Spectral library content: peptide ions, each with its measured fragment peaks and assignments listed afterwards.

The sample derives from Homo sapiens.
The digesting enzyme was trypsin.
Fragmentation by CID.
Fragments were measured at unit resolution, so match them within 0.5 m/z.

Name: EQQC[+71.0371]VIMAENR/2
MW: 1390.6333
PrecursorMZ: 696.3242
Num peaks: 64
240.2 36 b2-H2O
289.3 119 y2
368.3 154 b3-H2O
401.4 32 y3-NH3
418.4 284 y3
419.3 52 y3 iso1
437.3 116
460.4 58
472.3 30 y4-NH3
489.4 506 y4
490.3 73 y4 iso1
508.4 32
536.3 511
537.3 99
542.3 100 b4-H2O
554.3 29
559.0 76
568.0 196 y9++
602.4 26 y5-H2O
603.4 34 y5-NH3
620.4 999 y5
621.4 187 y5 iso1
623.4 44
625.5 25
634.0 59
641.4 181 b5-H2O
642.7 100
643.4 33
647.3 26
649.2 27
650.6 32
653.6 44
659.5 72 b5
660.4 43
667.3 28
677.6 102
678.6 308
679.5 89
681.7 32
685.2 28
686.8 70
687.6 123 precursor-H2O++
716.6 29
733.5 688 y6
734.5 172 y6 iso1
754.5 573 b6-H2O
755.5 187 b6-H2O iso1
772.6 123 b6
773.5 29 b6 iso1
832.6 179 y7
833.6 79 y7 iso1
885.5 227 b7-H2O
886.5 76
903.6 71 b7
956.6 154 b8-H2O
957.7 66 b8-H2O iso1
974.7 75 b8
975.7 27 b8 iso1
1006.6 250 y8
1007.7 85 y8 iso1
1085.7 30 b9-H2O
1103.7 40 b9
1134.7 98 y9
1135.7 40 y9 iso1
Match probability: 90%